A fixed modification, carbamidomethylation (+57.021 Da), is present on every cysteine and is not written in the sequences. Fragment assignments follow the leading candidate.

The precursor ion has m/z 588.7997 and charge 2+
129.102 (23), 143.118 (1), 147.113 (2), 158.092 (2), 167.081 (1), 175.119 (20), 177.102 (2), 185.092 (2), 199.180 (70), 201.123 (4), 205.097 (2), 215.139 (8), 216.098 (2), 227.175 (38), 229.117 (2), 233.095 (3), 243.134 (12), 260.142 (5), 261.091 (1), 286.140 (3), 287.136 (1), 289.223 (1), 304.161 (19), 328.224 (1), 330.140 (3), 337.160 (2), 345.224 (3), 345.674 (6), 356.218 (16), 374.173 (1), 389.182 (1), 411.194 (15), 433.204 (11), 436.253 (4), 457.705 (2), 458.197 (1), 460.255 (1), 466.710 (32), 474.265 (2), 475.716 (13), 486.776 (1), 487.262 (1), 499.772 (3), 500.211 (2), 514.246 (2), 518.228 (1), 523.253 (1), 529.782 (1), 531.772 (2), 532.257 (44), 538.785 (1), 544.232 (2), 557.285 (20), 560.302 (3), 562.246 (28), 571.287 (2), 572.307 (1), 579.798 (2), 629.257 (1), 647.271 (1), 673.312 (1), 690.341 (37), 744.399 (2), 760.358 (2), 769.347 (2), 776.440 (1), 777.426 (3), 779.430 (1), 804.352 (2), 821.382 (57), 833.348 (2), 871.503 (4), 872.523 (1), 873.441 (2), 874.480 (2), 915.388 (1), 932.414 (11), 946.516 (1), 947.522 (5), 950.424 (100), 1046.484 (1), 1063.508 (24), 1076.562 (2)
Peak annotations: 158.092 (y1-NH3), 175.119 (y1), 199.180 (a2), 215.139 (int(LE-CO)), 227.175 (b2), 233.095 (int(EM-CO)), 243.134 (int(LE)), 260.142 (int(MK)), 261.091 (int(EM)), 287.136 (y2-NH3), 304.161 (y2), 328.224 (a3), 337.160 (y5-NH3++), 345.674 (y5++), 356.218 (b3), 374.173 (int(LEM)), 389.182 (int(EMK)), 411.194 (y6++), 433.204 (y3), 466.710 (y7-H2O++), 475.716 (y7++), 487.262 (b4), 518.228 (int(EMKE)), 523.253 (y8-H2O++), 532.257 (y8++), 544.232 (y4-H2O), 562.246 (y4), 579.798 (p-H2O++), 673.312 (y5-NH3), 690.341 (y5), 744.399 (b6), 804.352 (y6-NH3), 821.382 (y6), 873.441 (b7), 932.414 (y7-H2O), 950.424 (y7), 1046.484 (y8-NH3), 1063.508 (y8)
Proposed peptides:
1. ILEMKEEER | 99%
Molecular formula: C49H85N13O18S
Matched intensity: 82%
Neutral mass: 1175.585 Da

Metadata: Sample conditions: organism: Metallosphaera javensis; material: whole cells; treatment: none (host monoculture). Peptides were produced with trypsin as the protease. MS2 spectra: HCD, acquired on Orbitrap Exploris 480.